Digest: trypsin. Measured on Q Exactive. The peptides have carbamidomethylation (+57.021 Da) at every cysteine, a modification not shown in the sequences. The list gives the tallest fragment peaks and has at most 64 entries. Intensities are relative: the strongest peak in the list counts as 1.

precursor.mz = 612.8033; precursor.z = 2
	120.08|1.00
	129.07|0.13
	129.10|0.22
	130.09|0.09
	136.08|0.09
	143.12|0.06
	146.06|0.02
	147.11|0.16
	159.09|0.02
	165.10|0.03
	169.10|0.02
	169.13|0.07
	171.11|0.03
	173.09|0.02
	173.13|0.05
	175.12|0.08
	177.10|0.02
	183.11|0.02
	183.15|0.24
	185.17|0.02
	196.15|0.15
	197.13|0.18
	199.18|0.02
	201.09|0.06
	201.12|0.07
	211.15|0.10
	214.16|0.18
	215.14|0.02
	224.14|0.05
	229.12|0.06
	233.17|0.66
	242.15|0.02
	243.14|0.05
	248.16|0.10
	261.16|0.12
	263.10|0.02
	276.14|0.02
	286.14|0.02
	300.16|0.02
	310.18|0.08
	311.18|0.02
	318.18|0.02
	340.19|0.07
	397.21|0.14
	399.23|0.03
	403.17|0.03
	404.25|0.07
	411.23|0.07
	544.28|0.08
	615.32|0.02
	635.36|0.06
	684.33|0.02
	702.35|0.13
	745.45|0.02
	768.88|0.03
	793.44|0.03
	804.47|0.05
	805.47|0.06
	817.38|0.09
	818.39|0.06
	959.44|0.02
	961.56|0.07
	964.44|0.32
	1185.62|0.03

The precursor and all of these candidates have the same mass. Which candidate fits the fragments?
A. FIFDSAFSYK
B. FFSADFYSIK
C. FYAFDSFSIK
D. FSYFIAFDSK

The answer is A. Count of matched b and y ions: 9 for A, 1 for B, 1 for C and 1 for D.

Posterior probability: 0.99
Ions assigned: 120.08 imm F, 129.10 y1-H2O, 130.09 y1-NH3, 136.08 imm Y, 147.11 y1, 233.17 a2, 261.16 b2, 263.10 internal FD, 310.18 y2, 397.21 y3, 544.28 y4, 615.32 y5, 684.33 y6-H2O, 702.35 y6, 817.38 y7, 964.44 y8